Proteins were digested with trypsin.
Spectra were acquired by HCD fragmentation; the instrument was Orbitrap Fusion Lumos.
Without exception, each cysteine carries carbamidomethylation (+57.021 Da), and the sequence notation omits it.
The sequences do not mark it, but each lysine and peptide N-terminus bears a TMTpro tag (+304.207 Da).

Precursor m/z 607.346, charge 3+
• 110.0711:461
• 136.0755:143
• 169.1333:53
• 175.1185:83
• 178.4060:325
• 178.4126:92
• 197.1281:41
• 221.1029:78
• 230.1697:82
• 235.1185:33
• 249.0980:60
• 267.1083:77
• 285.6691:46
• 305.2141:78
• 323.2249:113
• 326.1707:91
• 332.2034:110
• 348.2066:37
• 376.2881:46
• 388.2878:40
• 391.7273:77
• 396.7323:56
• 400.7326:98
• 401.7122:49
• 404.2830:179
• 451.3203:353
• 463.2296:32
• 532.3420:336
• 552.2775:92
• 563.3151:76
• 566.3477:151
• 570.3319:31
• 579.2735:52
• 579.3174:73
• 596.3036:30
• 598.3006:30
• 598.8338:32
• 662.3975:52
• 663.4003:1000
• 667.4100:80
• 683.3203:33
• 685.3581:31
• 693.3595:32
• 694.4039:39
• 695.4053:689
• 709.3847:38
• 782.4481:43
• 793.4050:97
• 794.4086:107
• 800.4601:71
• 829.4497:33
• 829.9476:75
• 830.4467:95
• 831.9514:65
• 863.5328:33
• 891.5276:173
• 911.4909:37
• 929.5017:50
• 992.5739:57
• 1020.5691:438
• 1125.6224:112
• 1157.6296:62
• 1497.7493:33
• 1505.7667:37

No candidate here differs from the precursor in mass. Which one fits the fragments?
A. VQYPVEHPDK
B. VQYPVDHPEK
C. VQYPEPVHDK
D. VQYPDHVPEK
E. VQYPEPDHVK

It is A, VQYPVEHPDK.

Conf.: secure, 99%
Peak identities: 110.07 immonium H; 136.08 immonium Y; 169.13 int. PV-CO; 197.13 int. PV; 235.12 int. HP; 249.10 int. EH-H2O; 267.11 int. EH; 305.21 whole tag; 326.17 int. PVE; 332.20 y3++; 376.29 a1; 391.73 y4-H2O++; 400.73 y4++; 404.28 b1; 451.32 y1; 463.23 int. PVEH; 532.34 b2; 563.32 y7++; 566.35 y2; 579.32 b7++; 663.40 y3; 667.41 a3; 685.36 b9++; 695.41 b3; 782.45 y4-H2O; 800.46 y4; 863.53 a5; 891.53 b5; 911.49 y5-H2O; 929.50 y5; 992.57 a6; 1020.57 b6; 1125.62 y7; 1157.63 b7